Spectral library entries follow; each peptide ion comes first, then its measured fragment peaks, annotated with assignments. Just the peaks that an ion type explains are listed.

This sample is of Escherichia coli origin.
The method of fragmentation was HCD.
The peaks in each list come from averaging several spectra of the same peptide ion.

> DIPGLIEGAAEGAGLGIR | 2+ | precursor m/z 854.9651
175.120	351	y(1)
201.124	403	a(2)
228.134	205	GLG internal
229.118	246	b(2)
300.156	171	IEG internal
326.170	205	b(3)
383.192	344	b(4)
496.279	447	b(5)
510.290	283	PGLIE internal
740.911	855	y(16)(2+)
772.428	315	y(8)
843.462	386	y(9)
914.498	195	y(10)
971.528	999	y(11)
1100.573	918	y(12)
1213.661	492	y(13)
Certainty: 99%